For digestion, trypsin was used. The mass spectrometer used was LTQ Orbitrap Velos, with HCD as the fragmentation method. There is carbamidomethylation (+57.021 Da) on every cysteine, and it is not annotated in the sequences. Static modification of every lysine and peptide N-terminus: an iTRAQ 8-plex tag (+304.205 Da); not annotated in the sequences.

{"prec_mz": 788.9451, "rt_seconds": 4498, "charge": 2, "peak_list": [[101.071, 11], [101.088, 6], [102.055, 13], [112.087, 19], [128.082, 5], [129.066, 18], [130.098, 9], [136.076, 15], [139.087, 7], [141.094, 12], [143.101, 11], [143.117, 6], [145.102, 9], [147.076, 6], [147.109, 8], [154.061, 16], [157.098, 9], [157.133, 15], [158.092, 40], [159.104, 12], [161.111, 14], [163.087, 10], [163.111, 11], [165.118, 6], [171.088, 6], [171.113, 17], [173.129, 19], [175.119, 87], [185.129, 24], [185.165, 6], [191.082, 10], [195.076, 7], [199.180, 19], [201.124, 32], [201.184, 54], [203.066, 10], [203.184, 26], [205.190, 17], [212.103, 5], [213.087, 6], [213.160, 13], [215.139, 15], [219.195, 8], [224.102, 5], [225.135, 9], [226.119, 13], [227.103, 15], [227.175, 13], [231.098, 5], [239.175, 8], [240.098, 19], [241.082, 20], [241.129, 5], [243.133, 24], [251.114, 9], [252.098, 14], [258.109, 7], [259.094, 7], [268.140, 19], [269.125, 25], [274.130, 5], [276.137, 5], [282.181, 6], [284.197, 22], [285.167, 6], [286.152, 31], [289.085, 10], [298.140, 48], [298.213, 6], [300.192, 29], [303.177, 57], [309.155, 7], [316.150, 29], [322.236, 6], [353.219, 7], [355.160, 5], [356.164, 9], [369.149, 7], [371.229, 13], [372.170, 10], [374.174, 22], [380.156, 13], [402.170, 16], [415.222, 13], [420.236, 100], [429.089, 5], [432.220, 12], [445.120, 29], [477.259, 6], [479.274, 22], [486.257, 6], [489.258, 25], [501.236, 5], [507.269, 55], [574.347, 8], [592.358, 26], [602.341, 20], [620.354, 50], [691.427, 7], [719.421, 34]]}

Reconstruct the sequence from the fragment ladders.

Given a precursor m/z of 788.9451 and a charge of 2+, the neutral mass equals 1575.876 Da.

The y series is read from the C-terminus and starts from water plus a proton (19.018):
y1 175.119: +156.101 = R
y2 303.177: +128.058 = Q
y3 432.220: +129.043 = E
Going from the last y ion to the whole peptide (MH+): 1144.66 = a gap, not read here

Here is the b series, read from the N-terminus and starting from a proton (1.007):
b1 420.236: +419.229 = D with the terminal +304.21
b2 507.269: +87.033 = S
b3 620.354: +113.085 = L/I
b4 719.421: +99.067 = V

Across the two ladders, b 719.421 to the complement of y 432.220: 426.25 = a gap, not read here

Partial sequence: DSLV[426.25]EQR. Each L may be isoleucine.

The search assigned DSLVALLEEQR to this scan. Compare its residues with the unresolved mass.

ALLE accounts for the 426.25 gap (calc. 426.248).
Total: 1575.877 Da calculated, 1575.876 Da from the precursor.

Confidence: very high
Interpreted peaks:
m/z 101.07: imm Q
m/z 102.06: imm E
m/z 112.09: imm R-NH3
m/z 158.09: y1-NH3
m/z 175.12: y1
m/z 282.18: internal SLV-H2O
m/z 284.20: internal LVA
m/z 285.17: y2-H2O
m/z 286.15: y2-NH3
m/z 298.21: internal ALL
m/z 300.19: internal SLV
m/z 303.18: y2
m/z 371.23: internal SLVA
m/z 372.17: internal LEE
m/z 420.24: b1
m/z 432.22: y3
m/z 479.27: y8^2+
m/z 489.26: b2-H2O
m/z 507.27: b2
m/z 592.36: a3
m/z 602.34: b3-H2O
m/z 620.35: b3
m/z 691.43: a4
m/z 719.42: b4